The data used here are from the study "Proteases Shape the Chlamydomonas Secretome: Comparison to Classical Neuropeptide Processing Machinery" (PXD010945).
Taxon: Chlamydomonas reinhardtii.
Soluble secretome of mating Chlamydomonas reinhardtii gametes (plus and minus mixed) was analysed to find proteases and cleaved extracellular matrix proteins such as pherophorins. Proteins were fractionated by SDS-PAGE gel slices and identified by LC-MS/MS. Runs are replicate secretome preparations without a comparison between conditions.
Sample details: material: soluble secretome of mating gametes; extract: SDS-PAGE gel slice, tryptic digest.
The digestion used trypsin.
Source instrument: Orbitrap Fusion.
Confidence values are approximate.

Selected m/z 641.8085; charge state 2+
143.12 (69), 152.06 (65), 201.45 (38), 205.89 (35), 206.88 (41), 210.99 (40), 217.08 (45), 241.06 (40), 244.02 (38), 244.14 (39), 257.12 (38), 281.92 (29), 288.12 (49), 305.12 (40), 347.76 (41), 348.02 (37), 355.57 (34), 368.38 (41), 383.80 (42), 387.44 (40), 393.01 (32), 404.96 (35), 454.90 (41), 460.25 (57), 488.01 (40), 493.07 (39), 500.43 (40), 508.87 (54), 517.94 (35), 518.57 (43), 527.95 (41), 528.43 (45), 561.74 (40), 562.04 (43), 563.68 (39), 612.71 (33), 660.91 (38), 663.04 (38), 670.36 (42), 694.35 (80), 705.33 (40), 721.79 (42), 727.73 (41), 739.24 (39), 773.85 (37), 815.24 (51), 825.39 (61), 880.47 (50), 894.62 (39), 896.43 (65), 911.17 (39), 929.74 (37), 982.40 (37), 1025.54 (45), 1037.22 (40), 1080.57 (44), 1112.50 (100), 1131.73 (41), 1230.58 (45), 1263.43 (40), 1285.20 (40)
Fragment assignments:
- 1112.50: y10
- 694.35: y6
- 143.12: a2
- 896.43: y8
- 825.39: y7
- 460.25: y4
Possible peptides:
- AVSEAMAYGVER, probability 90%
PTMs: none
Elemental formula: C54H87N15O19S
Calculated mass: 1281.6023 Da
Species: Chlamydomonas reinhardtii
Neutral mass: 1281.602 Da
Stretches of unproven order: A1-V2, S3-E4, A7-Y8, G9-R12